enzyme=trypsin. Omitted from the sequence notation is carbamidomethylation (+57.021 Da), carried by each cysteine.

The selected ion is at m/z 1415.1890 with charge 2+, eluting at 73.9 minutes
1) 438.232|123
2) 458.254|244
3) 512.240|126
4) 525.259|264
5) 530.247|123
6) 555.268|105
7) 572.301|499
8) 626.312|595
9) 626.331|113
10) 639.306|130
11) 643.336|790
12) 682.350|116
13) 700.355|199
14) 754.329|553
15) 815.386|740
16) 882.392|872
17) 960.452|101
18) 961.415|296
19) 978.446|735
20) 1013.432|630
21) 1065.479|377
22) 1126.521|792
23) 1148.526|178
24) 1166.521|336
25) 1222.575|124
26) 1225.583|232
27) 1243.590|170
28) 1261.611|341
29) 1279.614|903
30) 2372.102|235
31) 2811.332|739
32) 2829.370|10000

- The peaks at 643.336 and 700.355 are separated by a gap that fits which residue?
  Gap 57.019: glycine (G), residue mass 57.021.

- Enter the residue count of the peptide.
  Number of residues: 26.

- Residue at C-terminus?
  Lysine, i.e. K.

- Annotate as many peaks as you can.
  438.232 (y3 +YQK); 525.259 (y4 +S); 639.306 (y5 +N); 754.329 (y6 +D); 882.392 (y7 +Q); 1013.432 (y8 +M); 1126.521 (y9 +L); 1225.583 (y10 +V); 2372.102 (y21); 458.254 (b5); 572.301 (b6 +N); 643.336 (b7 +A); 700.355 (b8 +G); 815.386 (b9 +D); 978.446 (b10 +Y); 1065.479 (b11 +S); 1166.521 (b12 +T); 1279.614 (b13 +L); 555.268 (b6-NH3); 626.312 (b7-NH3); 682.350 (b8-H2O); 960.452 (b10-H2O); 961.415 (b10-NH3); 1148.526 (b12-H2O); 1261.611 (b13-H2O)

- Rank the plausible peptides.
  LTTAANAGDYSTLPDIVLMQDNSYQK
Confidence in the match: good